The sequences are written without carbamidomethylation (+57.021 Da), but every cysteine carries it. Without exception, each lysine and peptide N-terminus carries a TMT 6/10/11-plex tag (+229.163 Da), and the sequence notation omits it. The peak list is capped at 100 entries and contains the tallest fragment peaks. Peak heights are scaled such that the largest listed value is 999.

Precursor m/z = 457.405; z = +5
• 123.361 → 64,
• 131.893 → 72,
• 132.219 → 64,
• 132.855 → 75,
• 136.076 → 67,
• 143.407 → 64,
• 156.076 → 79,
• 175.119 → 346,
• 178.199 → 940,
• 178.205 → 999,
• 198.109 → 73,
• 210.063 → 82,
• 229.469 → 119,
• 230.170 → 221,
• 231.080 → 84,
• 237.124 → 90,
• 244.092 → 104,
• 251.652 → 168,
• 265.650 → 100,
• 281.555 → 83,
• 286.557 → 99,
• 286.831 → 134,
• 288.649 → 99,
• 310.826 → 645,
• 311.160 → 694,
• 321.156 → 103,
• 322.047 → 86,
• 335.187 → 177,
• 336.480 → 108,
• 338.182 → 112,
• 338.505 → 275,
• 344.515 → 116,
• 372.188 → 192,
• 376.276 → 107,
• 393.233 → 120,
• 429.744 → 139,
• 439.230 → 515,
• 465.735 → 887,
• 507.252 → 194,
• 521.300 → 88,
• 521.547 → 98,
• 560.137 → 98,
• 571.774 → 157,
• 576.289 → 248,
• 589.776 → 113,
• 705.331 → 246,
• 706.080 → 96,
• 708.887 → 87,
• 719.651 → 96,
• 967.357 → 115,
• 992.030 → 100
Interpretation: YHREDM(+15.99)EEDQEHTYR
Certainty: 99%
Elemental formula: C92[13C]4H140N27[15N]O35S
Theoretical neutral mass: 2281.9861 Da
Matched intensity: 46%
Bonds covered: 9 of 14
Taxon: Mus musculus
Precursor neutral mass: 2281.989 Da
Specificity: one end was not made by the enzyme
Residues whose order the peaks leave open: E4-D5, M6-Q10
Marked peaks:
136.076	immonium Y
175.119	y1
229.469	b3³⁺
230.170	whole tag
265.650	b2²⁺
288.649	y4²⁺
310.826	b5³⁺
311.160	b5³⁺ 13C
321.156	y2-NH3
335.187	b3-NH3²⁺
338.182	y2
393.233	b1
439.230	y3
465.735	b5²⁺
576.289	y4
705.331	y5

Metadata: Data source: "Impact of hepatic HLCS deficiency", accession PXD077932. Sample from Mus musculus. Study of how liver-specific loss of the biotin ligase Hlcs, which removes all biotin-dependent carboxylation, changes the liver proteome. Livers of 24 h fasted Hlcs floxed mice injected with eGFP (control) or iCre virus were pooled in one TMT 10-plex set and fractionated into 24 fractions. The sample: run type: fraction series; material: liver; genotype: Hlcs floxed; time: 24 h fasted; tmt mix: eGFP-injected control and iCre-injected Hlcs liver knockout; fraction: 16. The digestion used trypsin. Instrument: Orbitrap Fusion Lumos; fragmentation: HCD.